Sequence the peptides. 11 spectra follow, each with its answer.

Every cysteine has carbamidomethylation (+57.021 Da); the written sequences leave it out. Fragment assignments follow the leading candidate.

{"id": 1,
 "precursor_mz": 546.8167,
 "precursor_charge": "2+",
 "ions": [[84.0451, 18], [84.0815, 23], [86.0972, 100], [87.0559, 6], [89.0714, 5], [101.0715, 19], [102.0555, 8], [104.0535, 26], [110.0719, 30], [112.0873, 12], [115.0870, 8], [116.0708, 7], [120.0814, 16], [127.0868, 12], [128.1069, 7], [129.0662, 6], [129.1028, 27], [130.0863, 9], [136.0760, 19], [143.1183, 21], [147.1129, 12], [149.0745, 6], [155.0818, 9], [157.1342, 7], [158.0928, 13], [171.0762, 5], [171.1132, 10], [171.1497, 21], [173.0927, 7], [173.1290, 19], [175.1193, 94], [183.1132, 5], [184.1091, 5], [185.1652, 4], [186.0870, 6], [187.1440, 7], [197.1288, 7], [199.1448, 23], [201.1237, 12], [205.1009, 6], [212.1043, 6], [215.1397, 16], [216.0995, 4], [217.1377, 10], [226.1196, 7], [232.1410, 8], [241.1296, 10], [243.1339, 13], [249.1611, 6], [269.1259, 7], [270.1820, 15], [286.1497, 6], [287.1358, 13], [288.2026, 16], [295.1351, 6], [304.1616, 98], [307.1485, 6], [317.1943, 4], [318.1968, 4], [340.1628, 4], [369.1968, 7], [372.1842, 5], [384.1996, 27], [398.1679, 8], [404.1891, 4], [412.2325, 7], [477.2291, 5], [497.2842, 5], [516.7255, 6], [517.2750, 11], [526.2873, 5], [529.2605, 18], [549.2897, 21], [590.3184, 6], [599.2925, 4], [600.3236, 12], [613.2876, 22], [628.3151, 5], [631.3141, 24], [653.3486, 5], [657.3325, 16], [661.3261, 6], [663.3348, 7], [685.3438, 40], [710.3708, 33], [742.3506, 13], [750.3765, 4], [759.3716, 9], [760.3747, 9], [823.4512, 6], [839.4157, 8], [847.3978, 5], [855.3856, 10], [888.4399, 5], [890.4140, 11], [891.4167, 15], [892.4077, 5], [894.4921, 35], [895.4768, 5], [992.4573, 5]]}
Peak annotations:
86.10  imm. L/I
110.07  imm. H
112.09  imm. R-NH3
158.09  y1-NH3
171.15  a2
175.12  y1
199.14  b2
232.14  y2
270.18  b3
412.23  y9++
497.28  y11++
653.35  y7
710.37  y8
823.45  y9
894.49  y10
Likeliest peptide: VVALGGGHGLGR
Reliability: 99%
Other candidates: none

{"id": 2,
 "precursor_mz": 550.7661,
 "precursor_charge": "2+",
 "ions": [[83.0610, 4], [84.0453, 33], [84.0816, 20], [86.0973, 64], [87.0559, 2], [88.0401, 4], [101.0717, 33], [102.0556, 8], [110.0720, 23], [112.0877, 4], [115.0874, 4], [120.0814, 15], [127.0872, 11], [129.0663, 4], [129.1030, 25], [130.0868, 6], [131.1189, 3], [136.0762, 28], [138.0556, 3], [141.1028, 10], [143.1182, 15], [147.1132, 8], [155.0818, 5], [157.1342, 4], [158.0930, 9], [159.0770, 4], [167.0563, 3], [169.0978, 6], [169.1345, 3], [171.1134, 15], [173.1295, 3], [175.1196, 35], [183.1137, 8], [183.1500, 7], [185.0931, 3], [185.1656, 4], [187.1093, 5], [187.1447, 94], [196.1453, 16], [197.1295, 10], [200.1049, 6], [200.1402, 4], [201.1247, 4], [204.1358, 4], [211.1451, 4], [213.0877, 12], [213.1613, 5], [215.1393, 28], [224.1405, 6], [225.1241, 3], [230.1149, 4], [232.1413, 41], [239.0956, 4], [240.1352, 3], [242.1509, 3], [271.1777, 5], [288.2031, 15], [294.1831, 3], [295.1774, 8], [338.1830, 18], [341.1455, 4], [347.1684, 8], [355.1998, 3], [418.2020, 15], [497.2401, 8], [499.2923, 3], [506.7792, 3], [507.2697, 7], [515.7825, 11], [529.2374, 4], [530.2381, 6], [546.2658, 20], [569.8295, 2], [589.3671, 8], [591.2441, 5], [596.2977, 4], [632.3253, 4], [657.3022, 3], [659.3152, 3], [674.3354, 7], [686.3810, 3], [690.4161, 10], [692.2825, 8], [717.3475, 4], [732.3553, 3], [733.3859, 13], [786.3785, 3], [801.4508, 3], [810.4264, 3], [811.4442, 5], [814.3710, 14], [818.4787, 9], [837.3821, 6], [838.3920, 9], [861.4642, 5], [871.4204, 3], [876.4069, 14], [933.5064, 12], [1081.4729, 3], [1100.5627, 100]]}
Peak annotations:
84.05  a1
86.10  imm. L/I
88.04  imm. D
101.07  imm. Q
102.06  imm. E
112.09  imm. R-NH3
158.09  y1-NH3
175.12  y1
197.13  a2
225.12  b2
591.24  y5
692.28  y6
876.41  y8
Likeliest peptide: [Gln->pyro-Glu]-QLAITGDEDR
Reliability: 85%
Other candidates: none

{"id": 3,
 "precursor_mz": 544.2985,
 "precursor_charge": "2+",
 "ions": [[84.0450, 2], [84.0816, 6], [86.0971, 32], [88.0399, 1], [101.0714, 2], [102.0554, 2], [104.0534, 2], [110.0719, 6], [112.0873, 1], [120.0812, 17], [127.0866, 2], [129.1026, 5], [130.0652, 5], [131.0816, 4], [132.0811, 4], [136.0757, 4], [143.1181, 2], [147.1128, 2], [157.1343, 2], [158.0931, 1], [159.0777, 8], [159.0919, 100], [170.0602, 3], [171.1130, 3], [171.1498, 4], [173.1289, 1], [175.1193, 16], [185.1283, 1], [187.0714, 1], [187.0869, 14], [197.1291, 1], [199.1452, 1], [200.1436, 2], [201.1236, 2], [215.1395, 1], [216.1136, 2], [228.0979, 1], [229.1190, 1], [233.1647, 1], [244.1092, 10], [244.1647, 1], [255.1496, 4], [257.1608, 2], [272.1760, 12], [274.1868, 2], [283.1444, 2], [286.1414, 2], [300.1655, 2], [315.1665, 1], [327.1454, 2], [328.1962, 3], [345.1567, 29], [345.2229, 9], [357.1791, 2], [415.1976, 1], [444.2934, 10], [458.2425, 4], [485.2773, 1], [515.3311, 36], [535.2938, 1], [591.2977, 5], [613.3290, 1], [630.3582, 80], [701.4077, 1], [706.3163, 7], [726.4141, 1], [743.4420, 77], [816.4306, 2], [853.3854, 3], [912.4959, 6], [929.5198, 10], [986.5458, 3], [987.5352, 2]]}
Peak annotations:
86.10  imm. L/I
88.04  imm. D
112.09  imm. R-NH3
131.08  a2
143.12  internal AV-CO
158.09  y1-NH3
159.08  b2
159.09  imm. W
171.11  internal AV
175.12  y1
187.07  internal DA
201.12  internal LD-CO
216.11  internal GW-CO
229.12  internal LD
244.11  internal GW
257.16  y2-NH3
274.19  y2
286.14  internal DAV
327.15  b3-H2O
328.20  y3-NH3
345.16  b3
345.22  y3
357.18  internal DAVA
415.20  internal WLD
444.29  y4
458.24  b4
515.33  y5
535.29  precursor-H2O++
613.33  y6-NH3
630.36  y6
726.41  y7-NH3
743.44  y7
912.50  y8-NH3
929.52  y8
986.55  y9
Likeliest peptide: TGWLDAVAVR
Reliability: 99%
Other candidates: none

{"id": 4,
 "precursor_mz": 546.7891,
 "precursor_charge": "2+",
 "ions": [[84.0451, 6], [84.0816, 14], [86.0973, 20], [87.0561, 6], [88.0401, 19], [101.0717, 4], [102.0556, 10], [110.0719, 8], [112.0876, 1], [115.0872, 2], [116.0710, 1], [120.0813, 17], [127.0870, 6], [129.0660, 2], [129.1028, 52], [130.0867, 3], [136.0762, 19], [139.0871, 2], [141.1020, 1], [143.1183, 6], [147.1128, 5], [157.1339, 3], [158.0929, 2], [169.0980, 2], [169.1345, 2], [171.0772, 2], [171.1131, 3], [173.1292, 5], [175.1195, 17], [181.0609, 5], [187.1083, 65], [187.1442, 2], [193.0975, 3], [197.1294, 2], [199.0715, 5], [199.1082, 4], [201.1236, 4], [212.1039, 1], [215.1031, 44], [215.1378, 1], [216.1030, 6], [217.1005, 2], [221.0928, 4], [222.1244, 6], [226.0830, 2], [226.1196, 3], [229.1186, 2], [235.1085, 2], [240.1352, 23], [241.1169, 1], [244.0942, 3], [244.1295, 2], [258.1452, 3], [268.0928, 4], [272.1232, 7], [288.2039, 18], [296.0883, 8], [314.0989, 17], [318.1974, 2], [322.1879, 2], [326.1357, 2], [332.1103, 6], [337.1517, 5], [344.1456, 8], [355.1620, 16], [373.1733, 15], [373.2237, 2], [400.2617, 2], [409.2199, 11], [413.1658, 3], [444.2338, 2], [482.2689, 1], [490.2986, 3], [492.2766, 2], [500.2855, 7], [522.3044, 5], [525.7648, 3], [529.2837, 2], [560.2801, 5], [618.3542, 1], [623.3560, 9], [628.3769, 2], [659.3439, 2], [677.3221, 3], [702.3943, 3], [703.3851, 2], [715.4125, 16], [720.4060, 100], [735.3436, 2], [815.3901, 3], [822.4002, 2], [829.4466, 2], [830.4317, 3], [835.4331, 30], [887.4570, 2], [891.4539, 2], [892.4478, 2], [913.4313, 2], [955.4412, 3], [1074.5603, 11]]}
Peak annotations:
84.05  imm. E-H2O
84.08  imm. K-NH3
86.10  imm. L/I
88.04  imm. D
102.06  a1
112.09  imm. R-NH3
120.08  imm. F
158.09  y1-NH3
175.12  y1
240.14  b2-H2O
241.12  b2-NH3
258.15  b2
322.19  y2
355.16  b3-H2O
373.17  b3
409.22  y3
482.27  y8++
522.30  y4
623.36  y5
702.39  y6-H2O
703.39  y6-NH3
720.41  y6
835.43  y7
Likeliest peptide: EKDPTLSFR
Reliability: 99%
Other candidates: none

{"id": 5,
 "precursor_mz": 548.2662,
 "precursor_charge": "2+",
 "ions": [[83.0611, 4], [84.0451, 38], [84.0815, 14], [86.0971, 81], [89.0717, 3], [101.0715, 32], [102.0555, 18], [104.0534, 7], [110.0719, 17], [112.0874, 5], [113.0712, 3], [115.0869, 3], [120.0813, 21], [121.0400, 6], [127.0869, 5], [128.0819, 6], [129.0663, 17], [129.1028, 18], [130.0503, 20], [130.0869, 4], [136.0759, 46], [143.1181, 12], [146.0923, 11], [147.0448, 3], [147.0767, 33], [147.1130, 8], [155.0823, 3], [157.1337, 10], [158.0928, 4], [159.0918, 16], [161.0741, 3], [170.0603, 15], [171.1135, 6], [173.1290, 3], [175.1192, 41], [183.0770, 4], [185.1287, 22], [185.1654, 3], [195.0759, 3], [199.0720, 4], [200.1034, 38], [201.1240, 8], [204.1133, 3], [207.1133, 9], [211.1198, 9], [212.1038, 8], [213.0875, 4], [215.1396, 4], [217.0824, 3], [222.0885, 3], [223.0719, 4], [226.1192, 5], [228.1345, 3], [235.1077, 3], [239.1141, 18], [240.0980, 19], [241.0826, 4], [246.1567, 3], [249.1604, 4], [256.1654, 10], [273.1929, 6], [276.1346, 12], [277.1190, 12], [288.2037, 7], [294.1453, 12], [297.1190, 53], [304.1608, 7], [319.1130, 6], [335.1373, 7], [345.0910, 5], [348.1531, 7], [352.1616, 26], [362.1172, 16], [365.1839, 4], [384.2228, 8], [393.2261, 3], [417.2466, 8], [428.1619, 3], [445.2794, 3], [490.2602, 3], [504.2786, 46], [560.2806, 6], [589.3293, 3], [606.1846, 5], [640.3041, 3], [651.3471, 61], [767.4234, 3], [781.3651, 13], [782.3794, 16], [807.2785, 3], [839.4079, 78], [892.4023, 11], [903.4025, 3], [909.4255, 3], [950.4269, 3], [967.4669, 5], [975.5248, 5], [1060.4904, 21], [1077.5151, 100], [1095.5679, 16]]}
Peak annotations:
84.05  imm. E-H2O
86.10  imm. L/I
101.07  a1
102.06  imm. E
104.05  imm. M
112.09  imm. R-NH3
120.08  imm. F
158.09  y1-NH3
175.12  y1
239.11  b2-H2O
240.10  b2-NH3
297.12  b3-NH3
304.16  y2
417.25  y3
428.16  b4-NH3
504.28  y4
651.35  y5
839.41  y7
903.40  b8-H2O
967.47  y8
Likeliest peptide: QQGMFSLER
Reliability: 99%
Other candidates: none

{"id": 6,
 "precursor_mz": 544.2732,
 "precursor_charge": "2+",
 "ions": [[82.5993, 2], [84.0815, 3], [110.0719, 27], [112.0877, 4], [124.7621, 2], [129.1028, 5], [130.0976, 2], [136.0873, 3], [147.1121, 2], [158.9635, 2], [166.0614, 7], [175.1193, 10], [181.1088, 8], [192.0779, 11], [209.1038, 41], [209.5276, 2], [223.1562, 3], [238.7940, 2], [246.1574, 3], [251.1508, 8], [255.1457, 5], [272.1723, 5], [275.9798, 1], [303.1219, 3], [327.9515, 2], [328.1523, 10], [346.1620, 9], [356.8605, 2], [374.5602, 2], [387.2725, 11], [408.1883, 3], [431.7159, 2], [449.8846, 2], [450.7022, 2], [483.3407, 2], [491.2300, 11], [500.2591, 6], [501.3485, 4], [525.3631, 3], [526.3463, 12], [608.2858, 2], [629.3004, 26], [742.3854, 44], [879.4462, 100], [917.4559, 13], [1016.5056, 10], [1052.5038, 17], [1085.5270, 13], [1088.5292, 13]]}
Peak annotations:
110.07  imm. H
112.09  imm. R-NH3
175.12  y1
181.11  a2
209.10  b2
223.16  internal HL-CO
251.15  internal HL
255.15  y2-NH3
272.17  y2
328.15  b3-H2O
346.16  b3
431.72  y7-NH3++
500.26  y4
629.30  y5
742.39  y6
879.45  y7
1016.51  y8
Likeliest peptide: AHHLENNPR
Reliability: 99%
Other candidates: none

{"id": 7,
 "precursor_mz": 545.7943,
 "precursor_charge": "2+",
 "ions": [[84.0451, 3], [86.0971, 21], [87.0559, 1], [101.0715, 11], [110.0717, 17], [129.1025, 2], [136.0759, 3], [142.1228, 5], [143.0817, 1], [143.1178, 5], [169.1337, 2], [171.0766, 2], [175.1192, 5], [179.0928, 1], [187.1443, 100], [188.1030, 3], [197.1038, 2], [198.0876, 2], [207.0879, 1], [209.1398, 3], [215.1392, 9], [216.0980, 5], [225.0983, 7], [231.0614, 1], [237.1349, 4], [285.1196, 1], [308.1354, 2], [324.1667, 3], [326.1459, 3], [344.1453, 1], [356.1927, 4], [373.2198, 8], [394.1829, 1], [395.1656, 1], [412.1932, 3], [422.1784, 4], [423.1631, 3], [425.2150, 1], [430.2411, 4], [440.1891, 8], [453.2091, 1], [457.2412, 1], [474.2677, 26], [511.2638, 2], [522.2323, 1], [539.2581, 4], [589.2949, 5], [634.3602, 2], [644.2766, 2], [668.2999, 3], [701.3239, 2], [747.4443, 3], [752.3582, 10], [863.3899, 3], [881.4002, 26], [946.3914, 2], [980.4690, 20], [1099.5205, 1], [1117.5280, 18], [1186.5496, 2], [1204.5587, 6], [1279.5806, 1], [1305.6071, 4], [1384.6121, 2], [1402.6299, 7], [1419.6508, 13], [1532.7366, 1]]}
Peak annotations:
84.05  imm. E-H2O
86.10  imm. L/I
129.10  y1-H2O
231.06  b2
344.15  b3
634.36  y5
747.44  y6
Likeliest peptide: DDIIEVMKK
Reliability: 90%
Other candidates: none

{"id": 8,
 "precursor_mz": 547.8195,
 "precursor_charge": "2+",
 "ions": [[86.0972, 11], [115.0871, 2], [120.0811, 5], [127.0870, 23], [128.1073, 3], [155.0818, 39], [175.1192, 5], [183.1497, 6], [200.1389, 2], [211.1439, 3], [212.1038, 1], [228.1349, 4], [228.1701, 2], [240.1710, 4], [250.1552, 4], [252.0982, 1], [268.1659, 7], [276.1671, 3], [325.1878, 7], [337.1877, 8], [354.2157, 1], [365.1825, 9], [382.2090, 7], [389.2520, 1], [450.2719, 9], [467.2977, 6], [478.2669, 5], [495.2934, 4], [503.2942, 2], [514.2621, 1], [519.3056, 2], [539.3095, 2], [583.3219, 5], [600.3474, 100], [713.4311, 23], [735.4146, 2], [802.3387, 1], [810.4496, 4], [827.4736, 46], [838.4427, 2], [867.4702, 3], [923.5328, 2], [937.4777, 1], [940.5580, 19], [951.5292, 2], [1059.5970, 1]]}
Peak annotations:
86.10  imm. L/I
127.09  a2
155.08  b2
175.12  y1
183.15  internal PL-CO
200.14  internal LN-CO
211.14  internal PL
212.10  internal PN
228.13  internal LN
240.17  a3
250.16  b3-H2O
268.17  b3
276.17  y2
325.19  internal PLN
354.22  a4
365.18  b4-NH3
382.21  b4
389.25  y3
467.30  a5
478.27  b5-NH3
495.29  b5
503.29  y4
519.31  y9++
539.31  precursor-NH3++
583.32  y5-NH3
600.35  y5
713.43  y6
810.45  y7-NH3
827.47  y7
923.53  y8-NH3
940.56  y8
Likeliest peptide: GPLNLPNLTR
Reliability: 99%
Other candidates: none

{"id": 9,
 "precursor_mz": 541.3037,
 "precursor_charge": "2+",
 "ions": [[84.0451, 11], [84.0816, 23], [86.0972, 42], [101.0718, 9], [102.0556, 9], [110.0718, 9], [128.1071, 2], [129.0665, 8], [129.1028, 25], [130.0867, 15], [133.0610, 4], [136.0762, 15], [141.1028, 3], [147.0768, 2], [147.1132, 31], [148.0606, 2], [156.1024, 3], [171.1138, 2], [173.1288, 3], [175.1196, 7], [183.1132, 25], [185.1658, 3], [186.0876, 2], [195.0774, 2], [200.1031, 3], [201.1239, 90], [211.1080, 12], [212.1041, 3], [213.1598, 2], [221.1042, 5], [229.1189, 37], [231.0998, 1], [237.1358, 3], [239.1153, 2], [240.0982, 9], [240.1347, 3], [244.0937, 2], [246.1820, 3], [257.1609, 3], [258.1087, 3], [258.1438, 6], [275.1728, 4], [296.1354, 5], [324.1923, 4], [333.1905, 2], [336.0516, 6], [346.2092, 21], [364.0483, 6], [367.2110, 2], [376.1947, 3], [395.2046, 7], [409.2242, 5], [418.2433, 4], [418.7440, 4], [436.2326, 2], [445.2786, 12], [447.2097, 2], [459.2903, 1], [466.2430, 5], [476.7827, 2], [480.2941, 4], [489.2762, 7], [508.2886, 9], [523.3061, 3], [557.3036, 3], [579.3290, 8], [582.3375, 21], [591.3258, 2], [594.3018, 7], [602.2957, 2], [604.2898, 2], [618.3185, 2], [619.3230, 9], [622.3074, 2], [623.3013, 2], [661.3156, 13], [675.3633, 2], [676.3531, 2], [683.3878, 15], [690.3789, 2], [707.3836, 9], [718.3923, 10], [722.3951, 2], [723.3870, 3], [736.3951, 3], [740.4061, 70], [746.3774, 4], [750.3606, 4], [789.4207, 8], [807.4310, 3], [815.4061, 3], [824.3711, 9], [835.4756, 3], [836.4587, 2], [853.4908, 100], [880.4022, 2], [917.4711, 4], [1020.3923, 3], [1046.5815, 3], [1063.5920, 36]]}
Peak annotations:
84.05  imm. E-H2O
84.08  imm. K-NH3
86.10  imm. L/I
101.07  imm. Q
102.06  a1
110.07  imm. H
129.10  y1-H2O
130.09  y1-NH3
147.11  y1
171.11  internal LG
185.17  internal VL-CO
200.10  internal AQ
201.12  a2
211.11  b2-H2O
213.16  internal VL
221.10  internal TH-H2O
229.12  b2
237.14  internal HV
239.12  internal TH
257.16  y2-H2O
258.14  y2-NH3
275.17  y2
296.14  internal GTH
324.19  b3-H2O
333.19  y6-H2O++
346.21  y3
395.20  internal GTHV
418.24  y8-H2O++
436.23  internal HVAQ
445.28  y4
476.78  y9++
582.34  y5
619.32  b6-H2O
683.39  y6
718.39  b7-H2O
722.40  y7-H2O
723.39  y7-NH3
736.40  b7
740.41  y7
789.42  b8-H2O
807.43  b8
835.48  y8-H2O
836.46  y8-NH3
853.49  y8
Likeliest peptide: EVLGTHVAQK
Reliability: 99%
Other candidates: none

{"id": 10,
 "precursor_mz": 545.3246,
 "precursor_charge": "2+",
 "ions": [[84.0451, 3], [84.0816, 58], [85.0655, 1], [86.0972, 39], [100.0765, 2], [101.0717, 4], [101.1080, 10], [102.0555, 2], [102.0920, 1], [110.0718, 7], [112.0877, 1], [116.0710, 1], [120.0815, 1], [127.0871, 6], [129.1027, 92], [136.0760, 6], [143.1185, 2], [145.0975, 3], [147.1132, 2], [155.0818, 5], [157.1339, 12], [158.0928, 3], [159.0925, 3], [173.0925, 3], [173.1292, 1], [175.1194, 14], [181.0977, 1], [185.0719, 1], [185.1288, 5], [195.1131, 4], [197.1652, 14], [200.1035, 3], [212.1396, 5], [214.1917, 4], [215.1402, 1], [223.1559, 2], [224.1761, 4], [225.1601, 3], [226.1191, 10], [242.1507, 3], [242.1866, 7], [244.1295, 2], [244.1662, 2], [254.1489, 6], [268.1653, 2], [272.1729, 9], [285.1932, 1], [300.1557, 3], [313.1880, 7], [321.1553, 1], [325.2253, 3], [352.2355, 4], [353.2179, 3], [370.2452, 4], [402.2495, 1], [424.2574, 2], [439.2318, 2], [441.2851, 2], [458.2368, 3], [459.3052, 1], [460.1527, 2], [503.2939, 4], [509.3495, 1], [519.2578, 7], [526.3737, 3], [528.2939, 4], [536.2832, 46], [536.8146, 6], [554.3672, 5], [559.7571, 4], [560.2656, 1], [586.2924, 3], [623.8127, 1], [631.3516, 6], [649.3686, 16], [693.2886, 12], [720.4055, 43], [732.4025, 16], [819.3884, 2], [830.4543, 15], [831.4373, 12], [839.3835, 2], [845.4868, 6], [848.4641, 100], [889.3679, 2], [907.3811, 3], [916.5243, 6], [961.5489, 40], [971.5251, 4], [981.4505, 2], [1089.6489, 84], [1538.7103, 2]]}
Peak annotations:
84.05  imm. Q-NH3
84.08  imm. K-NH3
86.10  imm. L/I
101.07  imm. Q
101.11  a1
112.09  imm. R-NH3
136.08  imm. Y
157.13  internal AL-CO
158.09  y1-NH3
175.12  y1
185.13  internal AL
200.10  internal QA
212.14  b4-H2O++
214.19  a2
224.18  b2-H2O
225.16  b2-NH3
242.15  internal IQ
242.19  b2
313.19  internal IQA
321.16  y2-NH3
352.24  b3-H2O
353.22  b3-NH3
370.25  b3
424.26  b4-NH3
439.23  y3
441.29  b4
519.26  y4-NH3
526.37  a5
536.28  y4
536.81  precursor-NH3++
554.37  b5
631.35  y5-H2O
649.37  y5
720.41  y6
830.45  y7-H2O
831.44  y7-NH3
848.46  y7
961.55  y8
1089.65  precursor
Likeliest peptide: KIQALPTYR
Reliability: 99%
Other candidates: none

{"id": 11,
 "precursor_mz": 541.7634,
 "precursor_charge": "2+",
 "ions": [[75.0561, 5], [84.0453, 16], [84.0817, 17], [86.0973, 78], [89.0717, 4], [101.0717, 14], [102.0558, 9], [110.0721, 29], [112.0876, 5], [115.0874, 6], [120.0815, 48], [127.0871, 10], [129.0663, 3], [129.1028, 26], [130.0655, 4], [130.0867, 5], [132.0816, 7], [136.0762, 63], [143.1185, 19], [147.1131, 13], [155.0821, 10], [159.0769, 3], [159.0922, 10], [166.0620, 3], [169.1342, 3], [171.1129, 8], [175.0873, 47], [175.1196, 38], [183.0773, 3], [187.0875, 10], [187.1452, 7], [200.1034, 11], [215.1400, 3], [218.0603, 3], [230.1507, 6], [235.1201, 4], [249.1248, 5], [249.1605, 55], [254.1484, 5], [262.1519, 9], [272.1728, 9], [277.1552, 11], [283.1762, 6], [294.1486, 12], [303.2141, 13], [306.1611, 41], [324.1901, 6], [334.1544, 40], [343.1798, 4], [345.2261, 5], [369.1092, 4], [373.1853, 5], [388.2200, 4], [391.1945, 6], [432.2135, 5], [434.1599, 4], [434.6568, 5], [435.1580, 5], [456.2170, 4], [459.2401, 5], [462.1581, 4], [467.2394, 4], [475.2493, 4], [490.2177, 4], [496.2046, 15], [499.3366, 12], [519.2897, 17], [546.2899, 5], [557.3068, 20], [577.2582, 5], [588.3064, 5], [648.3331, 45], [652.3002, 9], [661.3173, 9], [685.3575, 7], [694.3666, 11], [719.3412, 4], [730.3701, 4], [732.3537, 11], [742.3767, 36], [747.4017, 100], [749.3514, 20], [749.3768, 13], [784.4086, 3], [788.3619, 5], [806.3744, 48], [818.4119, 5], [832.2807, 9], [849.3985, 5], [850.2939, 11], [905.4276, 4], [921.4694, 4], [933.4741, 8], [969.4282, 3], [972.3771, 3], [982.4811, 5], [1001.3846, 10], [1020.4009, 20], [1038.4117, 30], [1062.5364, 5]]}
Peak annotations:
84.08  imm. K-NH3
86.10  imm. L/I
129.10  y1-H2O
130.09  y1-NH3
136.08  imm. Y
147.11  y1
230.15  y2-CH4SO
249.16  a2
254.15  internal PGV
277.16  b2
294.15  y2
496.20  y4
652.30  y6
685.36  y7-CH4SO
742.38  y8-CH4SO
749.35  y7
788.36  y8-H2O
806.37  y8
969.43  y9
Likeliest peptide: LYGPGVSDM[Oxidation]K
Reliability: 99%
Other candidates: none

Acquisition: Species: Enterobacter cloacae. Sample details: strain: ATCC 23355; material: cell lysate; extract: streptavidin enrichment of click-labelled proteins. Cleaved with trypsin. For these measurements the instrument was Q Exactive Plus. Fragments with a clear isotope pattern were recalculated as singly charged ions.